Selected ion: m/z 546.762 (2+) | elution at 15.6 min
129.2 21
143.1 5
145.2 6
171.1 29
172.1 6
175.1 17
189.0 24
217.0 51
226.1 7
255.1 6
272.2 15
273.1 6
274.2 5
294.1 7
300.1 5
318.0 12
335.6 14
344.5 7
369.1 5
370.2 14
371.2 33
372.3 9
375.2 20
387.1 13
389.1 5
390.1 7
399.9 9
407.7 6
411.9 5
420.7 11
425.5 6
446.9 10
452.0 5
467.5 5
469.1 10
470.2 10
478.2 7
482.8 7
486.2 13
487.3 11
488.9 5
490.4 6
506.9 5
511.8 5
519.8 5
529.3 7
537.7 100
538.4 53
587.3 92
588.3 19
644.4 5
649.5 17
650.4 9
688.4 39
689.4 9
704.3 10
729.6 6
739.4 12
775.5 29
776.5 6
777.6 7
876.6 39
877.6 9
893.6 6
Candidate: TDTSTPDTVR (prob. 99%)
Modified residues: none
Backbone bonds with an ion: 8 of 9
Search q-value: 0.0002
Protein: cysteine synthase (BK022_11395, A0A1S1P688)
Taxon: Methylorubrum extorquens
Fragment annotation: 537.7 prec-H2O++, 587.3 y5, 217.0 b2, 688.4 y6, 876.6 y8, 775.5 y7, 189.0 a2, 375.2 y3, 588.3 y5 isotope, 175.1 y1, 387.1 b4-H2O, 318.0 b3, 689.4 y6 isotope, 877.6 y8 isotope, 478.2 a5, 776.5 y7 isotope, 490.4 y4, 300.1 b3-H2O, 274.2 y2

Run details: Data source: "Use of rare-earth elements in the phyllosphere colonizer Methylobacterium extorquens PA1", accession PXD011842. Sample source (organism): Methylorubrum extorquens PA1. The sample: strain: PA1; material: bacterial cells; setting: in planta (Arabidopsis thaliana phyllosphere). Protease used: trypsin. Spectra from Orbitrap Fusion, fragmentation method HCD. Low-resolution MS/MS; allow 0.5 m/z on fragment masses.